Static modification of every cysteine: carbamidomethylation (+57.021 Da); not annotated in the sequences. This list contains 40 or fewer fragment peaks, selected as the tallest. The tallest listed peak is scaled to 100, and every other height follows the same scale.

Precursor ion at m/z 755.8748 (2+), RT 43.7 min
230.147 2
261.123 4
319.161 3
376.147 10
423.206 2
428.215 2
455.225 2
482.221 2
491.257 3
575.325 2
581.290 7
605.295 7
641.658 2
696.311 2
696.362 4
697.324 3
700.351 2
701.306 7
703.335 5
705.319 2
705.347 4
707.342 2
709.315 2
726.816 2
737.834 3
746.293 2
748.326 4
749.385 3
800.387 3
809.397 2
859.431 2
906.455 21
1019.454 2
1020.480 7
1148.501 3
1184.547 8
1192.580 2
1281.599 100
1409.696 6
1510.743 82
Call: TKPYDPIDVYDGK
Conf.: 99%
Chemical formula: C69H103N15O23
Intensity explained: 81%
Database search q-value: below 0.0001
Protein match: Vitellogenin (LOC115192166, A0A674F6W7)
Precursor neutral mass: 1509.735 Da
Stretches of unproven order: Y4-D5, D11-K13
Fragment matches: 230.147 b2, 261.123 PY internal, 319.161 y3, 376.147 PYD internal, 482.221 y4, 581.290 y5, 605.295 b5, 696.311 y6, 701.306 PYDPID internal, 705.347 y12++, 809.397 y7, 906.455 y8, 1184.547 y10, 1192.580 b10, 1281.599 y11, 1409.696 y12, 1510.743 precursor

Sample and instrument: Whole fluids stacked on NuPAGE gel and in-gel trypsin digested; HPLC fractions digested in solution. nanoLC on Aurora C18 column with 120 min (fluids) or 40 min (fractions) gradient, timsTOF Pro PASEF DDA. The protease here was trypsin. These spectra were measured on timsTOF Pro.